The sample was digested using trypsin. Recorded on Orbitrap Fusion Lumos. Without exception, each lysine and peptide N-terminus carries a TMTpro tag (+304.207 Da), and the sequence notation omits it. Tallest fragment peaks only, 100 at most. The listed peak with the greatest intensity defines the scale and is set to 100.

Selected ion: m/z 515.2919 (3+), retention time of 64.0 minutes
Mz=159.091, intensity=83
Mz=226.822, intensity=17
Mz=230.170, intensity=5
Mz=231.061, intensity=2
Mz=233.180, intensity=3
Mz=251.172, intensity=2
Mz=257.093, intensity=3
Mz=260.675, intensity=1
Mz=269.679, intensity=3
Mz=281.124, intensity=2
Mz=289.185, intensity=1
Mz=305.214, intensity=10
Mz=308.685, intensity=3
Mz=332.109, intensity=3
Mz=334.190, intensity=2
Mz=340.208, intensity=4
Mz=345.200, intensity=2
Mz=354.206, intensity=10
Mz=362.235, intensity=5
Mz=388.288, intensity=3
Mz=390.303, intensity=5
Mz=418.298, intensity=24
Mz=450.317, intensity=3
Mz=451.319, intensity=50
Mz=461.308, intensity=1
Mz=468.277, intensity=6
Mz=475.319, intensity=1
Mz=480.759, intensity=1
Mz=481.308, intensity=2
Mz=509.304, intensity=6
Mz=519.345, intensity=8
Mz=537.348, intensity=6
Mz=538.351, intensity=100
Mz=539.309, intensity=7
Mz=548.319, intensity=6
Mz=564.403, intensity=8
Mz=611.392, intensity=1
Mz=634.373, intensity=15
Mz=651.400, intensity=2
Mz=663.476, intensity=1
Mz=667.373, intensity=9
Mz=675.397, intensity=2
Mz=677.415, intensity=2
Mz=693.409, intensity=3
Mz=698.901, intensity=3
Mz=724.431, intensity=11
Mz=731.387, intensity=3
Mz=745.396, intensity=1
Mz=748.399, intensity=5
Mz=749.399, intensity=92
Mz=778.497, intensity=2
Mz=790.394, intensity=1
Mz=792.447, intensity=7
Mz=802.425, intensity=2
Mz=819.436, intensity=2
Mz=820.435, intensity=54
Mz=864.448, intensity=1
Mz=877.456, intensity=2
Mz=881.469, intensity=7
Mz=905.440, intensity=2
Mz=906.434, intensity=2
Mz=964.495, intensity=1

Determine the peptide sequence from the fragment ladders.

A precursor at m/z 515.2919 with charge 3+ means a neutral mass of 1542.854 Da.

With water plus a proton (19.018) as the starting point, the y ladder from the C-terminus reads:
y1 451.319: +432.301 = K(+304.21)
y2 538.351: +87.032 = S
y3 724.431: +186.080 = W
What remains between the final y ion and the whole peptide (MH+)? 819.43 = a gap, not read here

The b series is read from the N-terminus and starts from a proton (1.007):
b1 418.298: +417.291 = L/I with the terminal +304.21
b2 519.345: +101.047 = T
b3 634.373: +115.028 = D
b4 749.399: +115.026 = D
b5 820.435: +71.036 = A
MH+ less water exceeds the last b ion by 705.42, corresponding to a gap, not read here

LTDDAWSK matches; calculated mass 1542.854 Da. These steps cannot tell L from I.

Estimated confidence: very high, 99%
Labelled peaks:
* 451.32 = y(1)
* 538.35 = y(2)
* 269.68 = y(2)²⁺
* 724.43 = y(3)
* 418.30 = b(1)
* 519.35 = b(2)
* 634.37 = b(3)
* 749.40 = b(4)
* 820.44 = b(5)
* 260.68 = y(2)-H2O²⁺
* 354.21 = y(3)-NH3²⁺
* 731.39 = b(4)-H2O
* 802.43 = b(5)-H2O
* 390.30 = a(1)
* 792.45 = a(5)
* 231.06 = int. DD
* 332.11 = int. TDD
* 159.09 = immonium W
* 305.21 = whole tag
Probably mixed in: YAQVDVIK (3+, m/z 515.32): y(2) 564.40, y(3) 663.48, b(3) 667.37, y(4) 778.50, b(5) 881.47